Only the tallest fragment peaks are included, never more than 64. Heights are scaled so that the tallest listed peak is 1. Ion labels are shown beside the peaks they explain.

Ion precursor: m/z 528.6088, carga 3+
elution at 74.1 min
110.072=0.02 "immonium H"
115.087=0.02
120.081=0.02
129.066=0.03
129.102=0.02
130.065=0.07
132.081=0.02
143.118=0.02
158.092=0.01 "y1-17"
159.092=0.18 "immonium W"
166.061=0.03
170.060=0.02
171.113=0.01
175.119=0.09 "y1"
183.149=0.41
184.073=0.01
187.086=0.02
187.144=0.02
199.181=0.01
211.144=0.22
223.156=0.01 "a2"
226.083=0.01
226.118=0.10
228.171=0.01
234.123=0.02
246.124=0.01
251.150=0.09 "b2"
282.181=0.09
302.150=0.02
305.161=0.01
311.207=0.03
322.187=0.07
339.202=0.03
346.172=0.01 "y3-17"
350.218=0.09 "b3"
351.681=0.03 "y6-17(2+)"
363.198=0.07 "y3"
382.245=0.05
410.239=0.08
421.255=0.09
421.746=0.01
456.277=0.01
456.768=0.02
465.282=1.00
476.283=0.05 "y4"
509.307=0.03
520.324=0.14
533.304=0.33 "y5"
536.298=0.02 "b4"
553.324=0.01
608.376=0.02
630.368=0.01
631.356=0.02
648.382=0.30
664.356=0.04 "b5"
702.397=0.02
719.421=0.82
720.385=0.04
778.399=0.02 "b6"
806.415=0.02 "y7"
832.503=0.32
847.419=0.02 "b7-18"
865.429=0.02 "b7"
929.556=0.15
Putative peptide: IHVWQNSWGLSTR
Certainty: high, 99%
Mass error: +2.6 ppm; Intensity explained: 20%; Organism: Phaffia rhodozyma; Observed mass: 1582.805 Da
Apparently also in the isolation window: GAPLAQVVFR, 2+, precursor 529.31. Ions: b2 at 129.066; b3 at 226.118; y2 at 322.187; b4 at 339.202; b5 at 410.239; y3 at 421.255; y4 at 520.324; y5 at 648.382; y6 at 719.421; y7 at 832.503; y8 at 929.556

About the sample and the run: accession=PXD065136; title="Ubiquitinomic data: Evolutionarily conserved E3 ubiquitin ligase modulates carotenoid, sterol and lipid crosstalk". Source species: Phaffia rhodozyma. Cleavage enzyme: trypsin. The peptide ions were fragmented by HCD; the mass spectrometer was Q Exactive HF-X.